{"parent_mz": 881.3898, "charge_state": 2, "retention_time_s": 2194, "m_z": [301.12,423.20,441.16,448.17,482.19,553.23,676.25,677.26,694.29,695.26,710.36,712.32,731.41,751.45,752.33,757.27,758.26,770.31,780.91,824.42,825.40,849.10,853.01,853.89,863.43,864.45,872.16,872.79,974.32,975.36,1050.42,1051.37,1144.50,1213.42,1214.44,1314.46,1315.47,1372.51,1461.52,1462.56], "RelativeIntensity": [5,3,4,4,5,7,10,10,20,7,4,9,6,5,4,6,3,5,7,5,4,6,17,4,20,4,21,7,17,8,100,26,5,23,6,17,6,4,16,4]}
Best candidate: NSVFTYPENGTDDFR
Confidence: near certain, 99%
Monoisotopic mass: 1760.7642 Da; Precursor mass error: +0.5 ppm; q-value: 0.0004; Precursor neutral mass: 1760.765 Da; Order not fixed by the main ion series: N1-S2, P7-N9, G10-R15
Ion assignments:
301.12  b3
448.17  b4
694.29  b6-H2O
710.36  y6
712.32  b6
731.41  y12++
780.91  y13++
872.16  parent-H2O++
1050.42  y9
1051.37  y9 isotope
1213.42  y10
1214.44  y10 isotope
1314.46  y11
1315.47  y11 isotope
1461.52  y12
1462.56  y12 isotope

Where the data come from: Sample conditions: run type: standard; material: synthetic tryptic peptide pool. MS/MS on Orbitrap Fusion ETD, fragmentation by CID. Fragment tolerance: 0.5 m/z. No biological sample was used; the peptides were synthesised.